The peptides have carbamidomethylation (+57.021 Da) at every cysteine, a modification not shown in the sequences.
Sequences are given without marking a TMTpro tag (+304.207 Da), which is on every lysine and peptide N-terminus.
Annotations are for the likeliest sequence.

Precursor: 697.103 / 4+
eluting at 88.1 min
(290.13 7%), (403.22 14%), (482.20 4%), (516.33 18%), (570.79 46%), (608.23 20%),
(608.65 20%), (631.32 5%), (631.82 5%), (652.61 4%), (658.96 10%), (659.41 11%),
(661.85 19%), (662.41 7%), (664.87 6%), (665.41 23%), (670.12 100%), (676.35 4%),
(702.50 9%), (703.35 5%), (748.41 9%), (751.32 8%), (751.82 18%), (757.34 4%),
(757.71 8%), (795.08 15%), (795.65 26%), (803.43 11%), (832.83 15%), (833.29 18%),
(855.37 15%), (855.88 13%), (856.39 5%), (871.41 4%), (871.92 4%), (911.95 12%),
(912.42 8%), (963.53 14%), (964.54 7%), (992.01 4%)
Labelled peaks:
| m/z | ion |
|---|---|
| 290.13 | y2 |
| 403.22 | y3 |
| 482.20 | y7++ |
| 516.33 | y4 |
| 570.79 | b13+++ |
| 608.65 | b14+++ |
| 658.96 | y10-H2O++ |
| 661.85 | b15+++ |
| 676.35 | b10++ |
| 702.50 | y5 |
| 703.35 | y5 M+1 |
| 795.08 | b18+++ |
| 803.43 | y6 |
| 832.83 | b19+++ |
| 855.37 | b13++ |
| 911.95 | b14++ |
| 963.53 | y7 |
| 964.54 | y7 M+1 |
| 992.01 | b15++ |
Ranking:
  ASHNEGHTLVTEELCTWILDR (fairly confident, 90%)
Modified residues: only the fixed ones; Calculated mass: 2784.3826 Da; Precursor neutral mass: 2784.383 Da; Residues whose order the peaks leave open: A1-V10, T11-E13, D20-R21

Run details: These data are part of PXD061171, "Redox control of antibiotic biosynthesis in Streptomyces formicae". Taxonomy: Streptomyces formicae. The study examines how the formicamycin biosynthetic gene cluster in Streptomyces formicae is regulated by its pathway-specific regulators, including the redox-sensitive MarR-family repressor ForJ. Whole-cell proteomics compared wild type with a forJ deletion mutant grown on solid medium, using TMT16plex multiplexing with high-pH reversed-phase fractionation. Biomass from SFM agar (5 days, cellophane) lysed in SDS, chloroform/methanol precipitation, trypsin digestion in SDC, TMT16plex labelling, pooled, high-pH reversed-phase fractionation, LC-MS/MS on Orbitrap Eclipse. The sample: material: whole-cell biomass; medium: SFM agar; time: 5 days growth. Proteolysis was carried out with trypsin. Instrument and fragmentation method: Orbitrap Eclipse, CID. Fragment masses are of low resolution, good to about 0.5 m/z.